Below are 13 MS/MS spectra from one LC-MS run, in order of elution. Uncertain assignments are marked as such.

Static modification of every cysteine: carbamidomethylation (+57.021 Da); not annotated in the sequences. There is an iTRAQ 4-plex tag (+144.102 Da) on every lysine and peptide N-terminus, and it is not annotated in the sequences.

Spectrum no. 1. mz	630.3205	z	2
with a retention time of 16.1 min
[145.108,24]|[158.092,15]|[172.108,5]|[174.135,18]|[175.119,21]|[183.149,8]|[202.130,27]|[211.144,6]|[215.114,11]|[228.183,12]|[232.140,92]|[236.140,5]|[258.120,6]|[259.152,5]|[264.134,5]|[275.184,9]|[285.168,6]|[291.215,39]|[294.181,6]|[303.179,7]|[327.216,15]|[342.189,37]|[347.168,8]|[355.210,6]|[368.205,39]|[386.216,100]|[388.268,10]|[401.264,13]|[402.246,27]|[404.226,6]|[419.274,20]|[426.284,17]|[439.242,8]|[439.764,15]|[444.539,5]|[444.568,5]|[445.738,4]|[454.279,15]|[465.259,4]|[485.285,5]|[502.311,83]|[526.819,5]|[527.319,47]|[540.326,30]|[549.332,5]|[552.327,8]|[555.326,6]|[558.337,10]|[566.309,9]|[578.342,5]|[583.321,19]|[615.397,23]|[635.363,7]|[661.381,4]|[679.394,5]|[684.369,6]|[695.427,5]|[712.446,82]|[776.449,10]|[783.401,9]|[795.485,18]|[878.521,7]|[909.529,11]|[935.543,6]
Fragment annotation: 291.215 y_1, 419.274 y_2, 566.309 y_3, 679.394 y_4, 776.449 y_5, 202.130 b_1, 303.179 b_2, 401.264 y_2-18, 402.246 y_2-17, 502.311 y_3-64, 615.397 y_4-64, 661.381 y_4-18, 712.446 y_5-64, 285.168 b_2-18, 386.216 b_3-98, 174.135 a_1, 275.184 a_2
Likeliest peptide: GTT[+79.9663]PLM[+15.9949]QK (0.98)

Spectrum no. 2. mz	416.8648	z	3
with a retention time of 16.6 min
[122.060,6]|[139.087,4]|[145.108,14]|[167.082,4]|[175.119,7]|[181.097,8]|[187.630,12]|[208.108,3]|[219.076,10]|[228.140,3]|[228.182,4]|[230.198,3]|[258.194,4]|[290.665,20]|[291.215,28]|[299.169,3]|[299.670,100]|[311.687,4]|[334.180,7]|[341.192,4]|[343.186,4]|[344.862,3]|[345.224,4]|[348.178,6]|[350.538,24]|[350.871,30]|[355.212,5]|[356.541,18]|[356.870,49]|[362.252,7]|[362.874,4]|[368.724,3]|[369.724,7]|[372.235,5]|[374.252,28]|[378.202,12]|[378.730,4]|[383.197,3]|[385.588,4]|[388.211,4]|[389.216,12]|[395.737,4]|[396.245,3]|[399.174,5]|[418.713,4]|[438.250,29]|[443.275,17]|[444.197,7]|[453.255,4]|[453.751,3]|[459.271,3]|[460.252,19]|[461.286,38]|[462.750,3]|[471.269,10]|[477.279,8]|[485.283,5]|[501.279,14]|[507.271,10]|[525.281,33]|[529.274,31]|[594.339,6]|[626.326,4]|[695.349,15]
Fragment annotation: 291.215 y_1, 438.250 y_2, 525.281 y_3, 258.194 b_1, 345.224 b_2, 460.252 b_3, 374.252 y_2-64, 461.286 y_3-64, 507.271 y_3-18, 529.274 b_4-98, 626.326 b_5-98, 230.198 a_1, 145.108 intact tag
Likeliest peptide: LSDS[+79.9663]PSM[+15.9949]K (0.95)

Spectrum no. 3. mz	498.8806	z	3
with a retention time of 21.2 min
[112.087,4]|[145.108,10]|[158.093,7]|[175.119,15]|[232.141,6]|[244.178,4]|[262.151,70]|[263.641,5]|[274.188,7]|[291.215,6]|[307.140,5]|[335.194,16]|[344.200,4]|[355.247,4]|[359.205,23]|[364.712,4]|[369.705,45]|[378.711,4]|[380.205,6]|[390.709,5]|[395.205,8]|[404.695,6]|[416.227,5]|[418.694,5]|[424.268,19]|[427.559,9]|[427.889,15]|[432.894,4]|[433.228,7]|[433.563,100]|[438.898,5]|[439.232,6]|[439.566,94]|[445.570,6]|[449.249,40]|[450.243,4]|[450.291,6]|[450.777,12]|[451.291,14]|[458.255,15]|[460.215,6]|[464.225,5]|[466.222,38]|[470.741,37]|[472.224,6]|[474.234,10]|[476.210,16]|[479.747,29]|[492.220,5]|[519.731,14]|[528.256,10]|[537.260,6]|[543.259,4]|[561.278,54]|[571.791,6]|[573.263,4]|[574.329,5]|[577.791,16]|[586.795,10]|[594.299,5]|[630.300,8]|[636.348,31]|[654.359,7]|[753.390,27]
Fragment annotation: 175.119 y_1, 232.141 y_2, 395.205 y_3, 244.178 b_1, 359.205 b_2, 416.227 b_3, 335.194 b_5(2+), 418.694 b_6(2+), 158.093 y_1-17, 464.225 y_4-98, 561.278 y_5-98, 519.731 y_9-98(2+), 369.705 b_6-98(2+), 466.222 precursor-98(3+), 112.087 immonium R-17, 145.108 intact tag
Likeliest peptide: VDGPRS[+79.9663]PS[+79.9663]YGR (0.99)

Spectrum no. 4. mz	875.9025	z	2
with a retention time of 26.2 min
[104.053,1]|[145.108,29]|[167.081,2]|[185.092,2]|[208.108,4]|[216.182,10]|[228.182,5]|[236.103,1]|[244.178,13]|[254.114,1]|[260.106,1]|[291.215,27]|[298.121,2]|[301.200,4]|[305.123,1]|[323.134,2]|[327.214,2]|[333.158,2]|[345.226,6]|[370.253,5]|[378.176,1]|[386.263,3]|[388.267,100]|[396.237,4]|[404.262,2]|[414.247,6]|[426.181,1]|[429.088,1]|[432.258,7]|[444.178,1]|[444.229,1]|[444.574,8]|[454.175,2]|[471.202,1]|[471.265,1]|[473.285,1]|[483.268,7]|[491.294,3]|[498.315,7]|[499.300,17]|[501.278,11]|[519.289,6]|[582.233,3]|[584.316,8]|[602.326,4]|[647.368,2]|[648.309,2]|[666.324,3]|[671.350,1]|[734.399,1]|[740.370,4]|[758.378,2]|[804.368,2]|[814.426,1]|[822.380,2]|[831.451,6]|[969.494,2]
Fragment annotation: 291.215 y_1, 388.267 y_2, 647.368 y_4, 734.399 y_5, 831.451 y_6, 244.178 b_1, 345.226 b_2, 432.258 b_3, 519.289 b_4, 666.324 b_5, 498.315 y_3-18, 499.300 y_3-17, 814.426 y_6-17, 327.214 b_2-18, 414.247 b_3-18, 501.278 b_4-18, 602.326 b_5-64, 648.309 b_5-18, 822.380 b_7-98, 216.182 a_1, 404.262 a_3, 491.294 a_4, 167.081 int PS-18, 185.092 int PS, 260.106 int MQ, 104.053 immonium M, 145.108 intact tag
Likeliest peptide: VTSSM[+15.9949]SS[+79.9663]PSMQPK (0.70) / VTSSM[+15.9949]S[+79.9663]SPSMQPK (0.30)

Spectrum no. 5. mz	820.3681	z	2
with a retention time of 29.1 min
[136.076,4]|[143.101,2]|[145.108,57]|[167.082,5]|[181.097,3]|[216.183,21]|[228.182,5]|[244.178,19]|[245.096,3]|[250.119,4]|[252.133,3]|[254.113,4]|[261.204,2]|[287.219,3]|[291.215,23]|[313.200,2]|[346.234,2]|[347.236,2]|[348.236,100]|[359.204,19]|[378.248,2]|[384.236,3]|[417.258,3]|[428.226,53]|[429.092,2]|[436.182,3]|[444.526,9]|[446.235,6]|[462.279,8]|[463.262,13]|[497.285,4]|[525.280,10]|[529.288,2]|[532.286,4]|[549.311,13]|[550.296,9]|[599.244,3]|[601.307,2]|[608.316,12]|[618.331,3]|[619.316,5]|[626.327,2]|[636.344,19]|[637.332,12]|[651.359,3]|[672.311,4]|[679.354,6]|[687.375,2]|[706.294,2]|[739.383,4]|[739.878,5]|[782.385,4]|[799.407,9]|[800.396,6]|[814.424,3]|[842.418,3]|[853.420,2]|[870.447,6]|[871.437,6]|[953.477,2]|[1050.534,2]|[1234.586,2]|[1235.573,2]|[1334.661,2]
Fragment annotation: 291.215 y_1, 348.236 y_2, 462.279 y_3, 549.311 y_4, 636.344 y_5, 799.407 y_6, 870.447 y_7, 244.178 b_1, 359.204 b_2, 532.286 y_4-17, 618.331 y_5-18, 619.316 y_5-17, 782.385 y_6-17, 853.420 y_7-17, 953.477 y_8-64, 1050.534 y_9-64, 428.226 b_3-98, 525.280 b_4-98, 672.311 b_5-98, 706.294 b_5-64, 216.183 a_1, 245.096 int PM[+15.9949], 136.076 immonium Y, 145.108 intact tag
Likeliest peptide: VDS[+79.9663]PM[+15.9949]AYSSNGK (0.99)

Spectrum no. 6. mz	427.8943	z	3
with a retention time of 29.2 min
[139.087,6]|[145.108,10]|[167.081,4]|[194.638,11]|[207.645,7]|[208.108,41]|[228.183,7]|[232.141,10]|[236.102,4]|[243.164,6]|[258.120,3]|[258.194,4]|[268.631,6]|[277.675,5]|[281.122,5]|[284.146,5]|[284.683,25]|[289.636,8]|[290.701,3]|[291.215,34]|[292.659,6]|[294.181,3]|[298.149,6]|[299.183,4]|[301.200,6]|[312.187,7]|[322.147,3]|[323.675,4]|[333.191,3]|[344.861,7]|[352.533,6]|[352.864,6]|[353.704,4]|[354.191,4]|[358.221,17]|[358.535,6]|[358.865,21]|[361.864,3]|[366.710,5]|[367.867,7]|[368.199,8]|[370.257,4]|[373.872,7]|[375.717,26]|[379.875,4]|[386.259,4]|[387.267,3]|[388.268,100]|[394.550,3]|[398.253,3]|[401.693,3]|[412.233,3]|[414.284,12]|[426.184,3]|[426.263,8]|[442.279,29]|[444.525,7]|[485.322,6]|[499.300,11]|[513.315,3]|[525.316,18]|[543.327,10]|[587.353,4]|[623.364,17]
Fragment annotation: 291.215 y_1, 388.268 y_2, 194.638 y_2(2+), 485.322 y_3, 243.164 y_3(2+), 232.141 b_1, 442.279 b_3, 543.327 b_4, 370.257 y_2-18, 277.675 y_4-98(2+), 525.316 b_4-18, 301.200 a_2, 414.284 a_3, 145.108 intact tag
Likeliest peptide: SPITSS[+79.9663]PPK (0.95)

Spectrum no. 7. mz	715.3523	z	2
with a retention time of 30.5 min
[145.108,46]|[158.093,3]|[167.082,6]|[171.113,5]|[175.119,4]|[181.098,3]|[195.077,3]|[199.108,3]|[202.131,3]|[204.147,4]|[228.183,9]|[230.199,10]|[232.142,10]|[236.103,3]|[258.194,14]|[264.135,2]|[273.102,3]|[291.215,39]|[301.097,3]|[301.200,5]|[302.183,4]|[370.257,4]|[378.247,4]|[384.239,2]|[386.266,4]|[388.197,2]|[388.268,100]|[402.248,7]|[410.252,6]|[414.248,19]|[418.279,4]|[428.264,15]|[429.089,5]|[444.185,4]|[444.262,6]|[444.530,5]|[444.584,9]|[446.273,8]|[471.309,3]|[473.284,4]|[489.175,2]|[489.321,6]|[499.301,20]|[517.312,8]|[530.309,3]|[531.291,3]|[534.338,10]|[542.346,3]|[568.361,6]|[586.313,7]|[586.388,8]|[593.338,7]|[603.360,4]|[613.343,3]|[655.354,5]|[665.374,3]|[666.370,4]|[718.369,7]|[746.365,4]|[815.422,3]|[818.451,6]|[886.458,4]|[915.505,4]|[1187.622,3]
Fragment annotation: 291.215 y_1, 388.268 y_2, 258.194 b_1, 446.273 b_3, 517.312 b_4, 370.257 y_2-18, 471.309 y_3-98, 568.361 y_4-98, 815.422 y_6-98, 886.458 y_7-98, 428.264 b_3-18, 499.301 b_4-18, 746.365 b_6-18, 230.199 a_1, 418.279 a_3, 666.370 precursor-98(2+), 145.108 intact tag
Likeliest peptide: LSTASCPT[+79.9663]PK (0.55) / LSTAS[+79.9663]CPTPK (0.40)

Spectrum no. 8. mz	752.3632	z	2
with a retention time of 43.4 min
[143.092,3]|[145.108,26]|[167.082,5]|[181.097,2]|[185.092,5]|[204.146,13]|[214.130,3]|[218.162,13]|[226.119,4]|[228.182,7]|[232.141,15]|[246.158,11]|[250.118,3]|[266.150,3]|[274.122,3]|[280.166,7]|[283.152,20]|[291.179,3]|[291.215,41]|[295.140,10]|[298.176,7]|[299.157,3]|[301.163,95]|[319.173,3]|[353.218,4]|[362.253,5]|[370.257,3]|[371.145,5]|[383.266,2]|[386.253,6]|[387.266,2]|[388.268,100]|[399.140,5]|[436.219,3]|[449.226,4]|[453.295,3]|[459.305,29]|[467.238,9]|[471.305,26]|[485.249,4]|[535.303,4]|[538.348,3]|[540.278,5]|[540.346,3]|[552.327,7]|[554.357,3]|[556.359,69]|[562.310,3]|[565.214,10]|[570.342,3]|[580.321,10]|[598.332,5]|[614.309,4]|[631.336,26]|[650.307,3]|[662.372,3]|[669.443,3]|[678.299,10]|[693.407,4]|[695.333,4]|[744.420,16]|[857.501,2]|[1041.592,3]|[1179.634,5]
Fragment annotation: 291.215 y_1, 388.268 y_2, 535.303 y_3, 695.333 y_4, 232.141 b_1, 399.140 b_2, 370.257 y_2-18, 471.305 y_3-64, 631.336 y_4-64, 744.420 y_5-64, 857.501 y_6-64, 1041.592 y_8-64, 301.163 b_2-98, 485.249 b_4-98, 565.214 b_4-18, 598.332 b_5-98, 678.299 b_5-18, 204.146 a_1, 371.145 a_2, 167.082 int PS-18, 185.092 int PS, 274.122 int IC, 280.166 int PSI-18, 298.176 int PSI, 145.108 intact tag
Likeliest peptide: SS[+79.9663]PSIICM[+15.9949]PK (0.98)

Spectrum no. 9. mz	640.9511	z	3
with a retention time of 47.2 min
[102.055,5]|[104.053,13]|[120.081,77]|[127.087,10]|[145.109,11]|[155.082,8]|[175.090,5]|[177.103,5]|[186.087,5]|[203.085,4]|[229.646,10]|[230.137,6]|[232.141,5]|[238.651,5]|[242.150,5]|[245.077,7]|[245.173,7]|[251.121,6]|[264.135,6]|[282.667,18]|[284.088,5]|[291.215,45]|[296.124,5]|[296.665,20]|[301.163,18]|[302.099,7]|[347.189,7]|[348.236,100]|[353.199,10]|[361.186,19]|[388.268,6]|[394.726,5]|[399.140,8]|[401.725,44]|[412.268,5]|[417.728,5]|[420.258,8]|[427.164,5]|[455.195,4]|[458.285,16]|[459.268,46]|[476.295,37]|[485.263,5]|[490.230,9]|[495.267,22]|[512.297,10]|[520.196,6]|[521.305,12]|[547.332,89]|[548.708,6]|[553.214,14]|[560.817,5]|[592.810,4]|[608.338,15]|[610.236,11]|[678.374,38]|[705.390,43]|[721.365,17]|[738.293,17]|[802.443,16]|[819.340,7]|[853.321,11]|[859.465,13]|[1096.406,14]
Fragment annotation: 291.215 y_1, 348.236 y_2, 476.295 y_3, 238.651 y_3(2+), 547.332 y_4, 678.374 y_5, 232.141 b_1, 399.140 b_2, 553.214 b_4, 610.236 b_5, 738.293 b_6, 853.321 b_7, 1096.406 b_10, 458.285 y_3-18, 459.268 y_3-17, 230.137 y_3-17(2+), 301.163 b_2-98, 127.087 int PG-28, 155.082 int PG, 175.090 int MA-28, 186.087 int GQ, 203.085 int MA, 245.077 int DE, 284.088 int DEG-18, 302.099 int DEG, 102.055 immonium E, 104.053 immonium M, 120.081 immonium F, 145.109 intact tag
Likeliest peptide: SS[+79.9663]PGGQDEGGFMAQGK (0.98)

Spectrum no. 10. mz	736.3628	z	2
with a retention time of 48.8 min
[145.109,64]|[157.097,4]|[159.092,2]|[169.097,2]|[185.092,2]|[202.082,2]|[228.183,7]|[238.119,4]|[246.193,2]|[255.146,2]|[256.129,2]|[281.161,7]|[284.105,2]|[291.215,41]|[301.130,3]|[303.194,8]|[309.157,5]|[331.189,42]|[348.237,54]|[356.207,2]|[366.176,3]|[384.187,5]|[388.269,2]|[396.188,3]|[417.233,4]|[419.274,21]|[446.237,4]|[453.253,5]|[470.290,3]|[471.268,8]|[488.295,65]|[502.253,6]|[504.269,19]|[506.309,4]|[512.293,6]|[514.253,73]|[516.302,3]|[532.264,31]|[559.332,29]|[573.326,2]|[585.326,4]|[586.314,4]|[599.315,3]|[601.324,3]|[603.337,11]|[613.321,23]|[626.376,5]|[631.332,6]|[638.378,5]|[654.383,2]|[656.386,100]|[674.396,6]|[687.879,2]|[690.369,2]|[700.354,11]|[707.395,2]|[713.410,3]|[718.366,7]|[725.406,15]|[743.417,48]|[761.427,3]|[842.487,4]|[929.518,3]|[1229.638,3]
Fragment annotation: 291.215 y_1, 348.237 y_2, 419.274 y_3, 514.253 y_9(2+), 331.189 b_1, 532.264 b_3, 631.332 b_4, 718.366 b_5, 488.295 y_4-98, 559.332 y_5-98, 656.386 y_6-98, 743.417 y_7-98, 842.487 y_8-98, 929.518 y_9-98, 613.321 b_4-18, 700.354 b_5-18, 303.194 a_1, 417.233 a_2, 504.269 a_3, 603.337 a_4, 690.369 a_5, 157.097 int SP-28, 169.097 int PA, 185.092 int SP, 202.082 int NS, 238.119 int SPA-18, 256.129 int SPA, 159.092 immonium W, 145.109 intact tag
Likeliest peptide: WNSVSPAS[+79.9663]AGK (0.95)

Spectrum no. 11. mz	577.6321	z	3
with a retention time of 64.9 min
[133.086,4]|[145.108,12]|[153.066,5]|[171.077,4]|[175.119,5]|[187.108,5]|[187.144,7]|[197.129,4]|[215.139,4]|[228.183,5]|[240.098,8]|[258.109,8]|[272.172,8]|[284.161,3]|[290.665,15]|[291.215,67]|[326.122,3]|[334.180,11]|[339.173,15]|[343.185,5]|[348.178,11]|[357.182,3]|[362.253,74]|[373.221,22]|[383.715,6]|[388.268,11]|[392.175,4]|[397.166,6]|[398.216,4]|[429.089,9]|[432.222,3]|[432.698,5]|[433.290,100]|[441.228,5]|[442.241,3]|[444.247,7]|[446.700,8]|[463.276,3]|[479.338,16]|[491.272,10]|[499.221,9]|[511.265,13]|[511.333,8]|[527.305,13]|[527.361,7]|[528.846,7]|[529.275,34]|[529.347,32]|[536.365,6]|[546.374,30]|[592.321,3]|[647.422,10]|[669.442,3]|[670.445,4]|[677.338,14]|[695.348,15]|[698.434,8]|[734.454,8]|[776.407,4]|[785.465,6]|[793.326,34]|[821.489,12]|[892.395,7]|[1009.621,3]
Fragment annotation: 291.215 y_1, 362.253 y_2, 433.290 y_3, 546.374 y_4, 647.422 y_5, 734.454 y_6, 821.489 y_7, 373.221 b_2, 529.347 y_4-17, 442.241 b_3-18, 529.275 b_4-98, 793.326 b_6-18, 892.395 b_7-18, 187.108 int SV, 187.144 int TL-28, 197.129 int TL-18, 215.139 int TL, 284.161 int PSV, 145.108 intact tag
Likeliest peptide: LDSS[+79.9663]PSVSSTLAAK (0.75) / LDS[+79.9663]SPSVSSTLAAK (0.20)

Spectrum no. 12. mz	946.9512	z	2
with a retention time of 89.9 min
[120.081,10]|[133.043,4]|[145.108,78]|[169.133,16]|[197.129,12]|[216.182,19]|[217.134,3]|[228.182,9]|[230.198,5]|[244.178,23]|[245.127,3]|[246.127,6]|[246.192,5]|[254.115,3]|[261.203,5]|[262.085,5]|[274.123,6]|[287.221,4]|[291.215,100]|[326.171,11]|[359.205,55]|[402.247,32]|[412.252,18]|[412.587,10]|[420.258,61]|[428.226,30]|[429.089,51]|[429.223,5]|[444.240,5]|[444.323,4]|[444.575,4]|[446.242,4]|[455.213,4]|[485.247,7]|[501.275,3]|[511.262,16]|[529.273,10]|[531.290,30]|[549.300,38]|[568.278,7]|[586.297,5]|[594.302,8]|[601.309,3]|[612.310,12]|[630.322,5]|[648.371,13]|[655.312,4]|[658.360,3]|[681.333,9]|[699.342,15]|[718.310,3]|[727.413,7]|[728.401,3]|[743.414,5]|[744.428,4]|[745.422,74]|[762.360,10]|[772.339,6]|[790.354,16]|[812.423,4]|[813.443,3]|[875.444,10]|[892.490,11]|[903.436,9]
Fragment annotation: 291.215 y_1, 420.258 y_2, 549.300 y_3, 648.371 y_4, 745.422 y_5, 892.490 y_6, 244.178 b_1, 359.205 b_2, 446.242 b_3, 402.247 y_2-18, 531.290 y_3-18, 727.413 y_5-18, 728.401 y_5-17, 428.226 b_3-18, 529.273 b_4-98, 630.322 b_5-98, 790.354 b_6-98, 903.436 b_7-98, 216.182 a_1, 169.133 int PV-28, 197.129 int PV, 217.134 int FP-28, 245.127 int FP, 246.127 int CL-28, 262.085 int TC, 274.123 int CL, 326.171 int PVE, 455.213 int PVEE, 120.081 immonium F, 133.043 immonium C(cam), 145.108 intact tag
Likeliest peptide: VDST[+79.9663]TCLFPVEEK (0.50) / VDSTT[+79.9663]CLFPVEEK (0.25) / VDS[+79.9663]TTCLFPVEEK (0.20)

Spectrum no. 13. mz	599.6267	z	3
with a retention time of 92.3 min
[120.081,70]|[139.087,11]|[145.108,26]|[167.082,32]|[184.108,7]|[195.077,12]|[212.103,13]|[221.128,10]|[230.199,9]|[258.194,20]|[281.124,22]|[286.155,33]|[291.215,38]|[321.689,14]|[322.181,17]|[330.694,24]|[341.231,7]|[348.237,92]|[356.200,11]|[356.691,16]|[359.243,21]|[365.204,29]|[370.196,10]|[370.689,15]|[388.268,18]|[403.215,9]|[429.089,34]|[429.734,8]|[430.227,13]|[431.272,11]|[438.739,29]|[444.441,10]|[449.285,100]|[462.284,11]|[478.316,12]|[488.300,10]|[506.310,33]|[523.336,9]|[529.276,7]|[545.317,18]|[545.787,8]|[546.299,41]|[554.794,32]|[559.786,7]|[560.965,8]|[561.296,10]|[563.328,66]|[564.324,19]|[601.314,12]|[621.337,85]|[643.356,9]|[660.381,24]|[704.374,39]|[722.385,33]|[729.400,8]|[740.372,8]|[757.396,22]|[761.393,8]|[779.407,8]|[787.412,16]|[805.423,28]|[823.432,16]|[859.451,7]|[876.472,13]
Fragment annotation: 291.215 y_1, 348.237 y_2, 449.285 y_3, 563.328 y_4, 660.381 y_5, 330.694 y_5(2+), 258.194 b_1, 359.243 b_2, 506.310 b_3, 621.337 b_4, 722.385 b_5, 823.432 b_6, 431.272 y_3-18, 545.317 y_4-18, 546.299 y_4-17, 643.356 y_5-17, 321.689 y_5-18(2+), 322.181 y_5-17(2+), 729.400 y_6-98, 365.204 y_6-98(2+), 876.472 y_7-98, 438.739 y_7-98(2+), 341.231 b_2-18, 488.300 b_3-18, 704.374 b_5-18, 805.423 b_6-18, 230.199 a_1, 478.316 a_3, 184.108 int PN-28, 212.103 int PN, 120.081 immonium F, 145.108 intact tag
Likeliest peptide: LTFDTTFS[+79.9663]PNTGK (0.99)

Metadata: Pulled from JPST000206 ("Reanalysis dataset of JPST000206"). Origin (species): Homo sapiens. IMAC phosphopeptide enrichment, iTRAQ labelling (metastatic 116/117, parent 114/115), SCX fractionation, reversed-phase LC-MS/MS on LTQ Orbitrap Velos with HCD or CID fragmentation. Experimental condition: strain: HCT116; material: cells; extract: IMAC phosphopeptide enrichment; itraq mix: metastatic clone (116, 117) and non-metastatic parent clone (114, 115). The proteins were cleaved with trypsin. Recorded on LTQ Orbitrap Velos.